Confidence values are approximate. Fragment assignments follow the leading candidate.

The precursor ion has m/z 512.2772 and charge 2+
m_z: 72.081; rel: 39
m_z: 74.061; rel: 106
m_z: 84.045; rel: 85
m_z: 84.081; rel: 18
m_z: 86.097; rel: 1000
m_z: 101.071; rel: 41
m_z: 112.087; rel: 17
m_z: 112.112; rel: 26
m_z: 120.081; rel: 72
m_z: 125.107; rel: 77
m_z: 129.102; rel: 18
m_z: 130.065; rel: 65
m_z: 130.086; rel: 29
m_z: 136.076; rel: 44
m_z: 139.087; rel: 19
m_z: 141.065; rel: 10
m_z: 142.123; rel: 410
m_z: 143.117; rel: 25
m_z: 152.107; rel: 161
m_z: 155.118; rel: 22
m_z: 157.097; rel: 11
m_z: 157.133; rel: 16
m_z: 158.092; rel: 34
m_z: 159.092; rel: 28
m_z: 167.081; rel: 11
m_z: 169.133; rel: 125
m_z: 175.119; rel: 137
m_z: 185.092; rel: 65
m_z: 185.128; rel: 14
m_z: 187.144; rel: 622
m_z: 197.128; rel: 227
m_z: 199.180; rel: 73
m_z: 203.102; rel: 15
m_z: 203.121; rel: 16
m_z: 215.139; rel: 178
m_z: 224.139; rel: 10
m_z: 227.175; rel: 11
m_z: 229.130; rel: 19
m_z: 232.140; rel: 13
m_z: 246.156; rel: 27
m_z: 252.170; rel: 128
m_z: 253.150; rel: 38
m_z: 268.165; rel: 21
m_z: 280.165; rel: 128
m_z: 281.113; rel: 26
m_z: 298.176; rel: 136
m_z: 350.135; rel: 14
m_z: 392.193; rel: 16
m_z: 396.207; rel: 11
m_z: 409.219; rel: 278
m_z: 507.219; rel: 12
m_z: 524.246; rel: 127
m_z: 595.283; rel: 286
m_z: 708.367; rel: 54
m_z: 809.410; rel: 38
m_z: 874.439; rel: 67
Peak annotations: 175.119 (y1 +R); 246.156 (y2 +A); 409.219 (y3 +Y); 524.246 (y4 +D); 595.283 (y5 +A); 708.367 (y6 +L); 809.410 (y7 +T); 215.139 (b2 +LT); 158.092 (y1-NH3); 229.130 (y2-NH3); 392.193 (y3-NH3); 507.219 (y4-NH3); 396.207 (y7-H2O 2+); 197.128 (b2-H2O); 298.176 (b3-H2O); 187.144 (a2); 157.133 (int(LA-CO)); 185.092 (int(TT-H2O)); 185.128 (int(LA)); 203.102 (int(TT)); 350.135 (int(ADY)); 74.061 (imm. T); 86.097 (imm. L/I); 112.087 (imm. R-NH3); 136.076 (imm. Y)
Ranking: {"LTTLADYAR": "99%"}
Modified residues: none
Elemental formula: C45H74N12O15
Monoisotopic mass: 1022.5397 Da
Backbone bonds with an ion: 7 of 8
Protein match: Solute symporter family protein (BG04_3100, A0A0B6AKC4)
Location: 108-116
Protein's organism: Priestia megaterium
Observed mass: 1022.540 Da
Order not fixed by the main ion series: L1-T2

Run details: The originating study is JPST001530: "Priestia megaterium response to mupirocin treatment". The sample originates from Priestia megaterium NBRC 15308 = ATCC 14581. The study examines the expression of two isoleucyl-tRNA synthetase genes (ileS1, constitutive; ileS2, stress-induced and conferring mupirocin resistance) in Priestia megaterium. Cells were grown under control conditions and with mupirocin, and their proteomes were analysed. Sample conditions: strain: NBRC 15308 (ATCC 14581). The protease here was trypsin. Tandem mass spectra were obtained on Q Exactive.